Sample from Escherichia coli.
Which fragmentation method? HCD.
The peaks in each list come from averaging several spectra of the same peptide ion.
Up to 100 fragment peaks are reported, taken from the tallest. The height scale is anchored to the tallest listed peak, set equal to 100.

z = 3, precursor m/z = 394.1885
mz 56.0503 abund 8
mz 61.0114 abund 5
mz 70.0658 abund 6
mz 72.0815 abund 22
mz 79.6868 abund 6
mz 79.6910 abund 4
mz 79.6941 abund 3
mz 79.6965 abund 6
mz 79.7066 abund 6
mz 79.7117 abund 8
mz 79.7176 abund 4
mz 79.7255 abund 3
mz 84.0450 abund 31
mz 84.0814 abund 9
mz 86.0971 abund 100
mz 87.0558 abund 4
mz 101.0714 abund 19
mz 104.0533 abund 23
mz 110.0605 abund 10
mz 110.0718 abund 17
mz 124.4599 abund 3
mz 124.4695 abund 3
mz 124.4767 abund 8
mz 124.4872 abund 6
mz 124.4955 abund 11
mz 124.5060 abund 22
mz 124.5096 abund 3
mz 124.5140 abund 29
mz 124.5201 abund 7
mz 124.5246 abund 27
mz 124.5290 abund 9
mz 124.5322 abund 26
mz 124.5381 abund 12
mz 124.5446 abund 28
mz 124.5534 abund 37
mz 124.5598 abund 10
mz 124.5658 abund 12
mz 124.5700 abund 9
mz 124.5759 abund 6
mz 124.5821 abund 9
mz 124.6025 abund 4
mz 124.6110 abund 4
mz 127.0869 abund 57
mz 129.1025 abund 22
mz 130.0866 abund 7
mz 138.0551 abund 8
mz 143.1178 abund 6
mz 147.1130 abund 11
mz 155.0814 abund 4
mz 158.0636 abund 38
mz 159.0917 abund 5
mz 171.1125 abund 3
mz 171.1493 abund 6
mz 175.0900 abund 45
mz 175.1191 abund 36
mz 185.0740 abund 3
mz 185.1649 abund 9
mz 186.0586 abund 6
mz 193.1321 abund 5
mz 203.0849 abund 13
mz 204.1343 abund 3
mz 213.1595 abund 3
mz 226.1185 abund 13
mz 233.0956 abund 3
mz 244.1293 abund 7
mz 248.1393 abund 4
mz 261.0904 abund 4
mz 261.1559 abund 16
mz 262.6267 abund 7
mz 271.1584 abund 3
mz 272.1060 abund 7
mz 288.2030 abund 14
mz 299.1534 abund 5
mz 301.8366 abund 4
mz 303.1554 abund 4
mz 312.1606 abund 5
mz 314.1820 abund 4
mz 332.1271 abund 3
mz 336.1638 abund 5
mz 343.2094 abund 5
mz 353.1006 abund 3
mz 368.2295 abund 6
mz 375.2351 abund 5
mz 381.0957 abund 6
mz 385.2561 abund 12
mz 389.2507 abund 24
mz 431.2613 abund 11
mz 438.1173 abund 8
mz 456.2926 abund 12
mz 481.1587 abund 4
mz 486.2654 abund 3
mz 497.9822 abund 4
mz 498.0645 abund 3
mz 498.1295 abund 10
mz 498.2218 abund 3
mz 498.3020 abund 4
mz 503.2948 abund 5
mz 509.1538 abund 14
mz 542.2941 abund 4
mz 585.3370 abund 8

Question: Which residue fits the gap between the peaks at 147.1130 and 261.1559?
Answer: Measured gap 114.0429 versus residue mass 114.0429: a match to asparagine (N).

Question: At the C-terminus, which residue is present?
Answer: Residue: lysine (K).

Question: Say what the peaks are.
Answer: imm Q-17 (84.0450), imm K-17 (84.0814), imm L/I (86.0971), imm N (87.0558), imm Q (101.0714), imm H (110.0718), y1-18 (129.1025), y1-17 (130.0866), y1 (147.1130), y2-17 (244.1293), y2 (261.1559), a2 (353.1006), b2 (381.0957), y4 (431.2613), b3 (438.1173), a4 (481.1587), b4 (509.1538), y5-17 (542.2941)

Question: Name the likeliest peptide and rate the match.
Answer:
  H[+79.9663]YGALQGLNK: 99%

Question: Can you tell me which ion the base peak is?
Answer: That peak, m/z 86.0971, is imm L/I: the immonium ion of leucine or isoleucine.

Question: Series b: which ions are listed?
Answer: b2, b3 and b4.